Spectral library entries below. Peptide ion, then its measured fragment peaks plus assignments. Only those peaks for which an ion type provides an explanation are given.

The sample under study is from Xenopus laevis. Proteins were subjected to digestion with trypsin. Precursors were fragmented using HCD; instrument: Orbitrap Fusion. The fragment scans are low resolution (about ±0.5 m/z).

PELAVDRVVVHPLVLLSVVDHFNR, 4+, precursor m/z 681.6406
175.2(23%) [y1];
199.0(50%) [a2];
227.1(49%) [b2];
287.3(34%) [y4++];
289.1(16%) [y2];
340.1(24%) [b3];
344.7(21%) [y5++];
394.3(24%) [y6++];
436.1(28%) [y3];
476.1(34%) [b13+++];
487.4(27%) [y8++];
503.8(41%) [y13+++];
509.0(60%) [b14+++];
546.6(39%) [b15+++];
573.2(75%) [y4];
574.2(33%) [y4 iso1];
608.5(82%) [b11++];
650.0(58%) [y11++];
688.2(59%) [y5];
755.0(46%) [y13++];
763.1(100%) [b14++];
787.3(85%) [y6];
819.6(51%) [b15++];
833.3(51%) [y22+++];
876.4(46%) [y23+++ or b16++];
886.3(23%) [y7];
973.4(63%) [y8];
1050.5(37%) [y18++];
1078.5(58%) [b10];
1086.4(35%) [y9];
1199.6(30%) [y10];
1215.6(40%) [b11];
1216.6(33%) [b11 iso1]
Conf.: 0.99

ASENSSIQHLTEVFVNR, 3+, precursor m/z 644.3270
131.0(52%) [a2];
159.1(100%) [b2];
175.1(52%) [y1];
270.1(46%) [b3-H2O];
382.2(25%) [y6++];
388.2(31%) [y3];
535.3(75%) [y4];
536.4(32%) [y4 iso1];
634.4(71%) [y5];
722.3(64%) [y12++];
763.4(56%) [y6];
765.3(65%) [y13++];
864.4(91%) [y7];
887.3(55%) [y15++];
977.5(67%) [y8];
978.4(35%) [y8 iso1];
1114.6(60%) [y9];
1242.6(22%) [y10]
Conf.: 0.99

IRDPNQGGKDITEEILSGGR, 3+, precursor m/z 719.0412
175.1(10%) [y1];
215.1(10%) [y2-NH3];
253.2(14%) [b2-NH3];
270.1(13%) [b2];
289.2(14%) [y3];
358.2(9%) [y4-H2O];
376.2(26%) [y4];
385.2(43%) [b3];
471.3(11%) [y5-H2O];
489.1(37%) [y5];
490.2(15%) [y5 iso1];
541.3(100%) [b10++];
598.2(24%) [b11++];
602.3(25%) [y6];
648.6(72%) [b12++];
659.3(23%) [y12++];
724.2(27%) [b6];
731.4(26%) [y7];
838.5(23%) [b8];
860.4(51%) [y8];
861.4(26%) [y8 iso1];
886.4(31%) [y17++];
961.5(61%) [y9];
1074.5(20%) [y10];
1081.4(13%) [b10];
1082.5(11%) [b10 iso1];
1189.5(32%) [y11];
1190.4(30%) [y11 iso1]
Conf.: 0.99

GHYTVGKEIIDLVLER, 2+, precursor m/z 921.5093
135.9(39%) [immonium Y];
175.2(55%) [y1];
195.1(94%) [b2];
358.1(80%) [b3];
441.3(25%) [b4-H2O];
459.1(40%) [b4];
540.2(35%) [b5-H2O];
615.2(19%) [b6];
629.2(38%) [y5];
824.6(66%) [y14++];
857.5(25%) [y7];
912.8(54%) [prec-H2O++];
970.4(27%) [y8];
1099.5(35%) [y9];
1284.6(100%) [y11];
1285.6(66%) [y11 iso1];
1383.7(20%) [y12]
Conf.: 0.99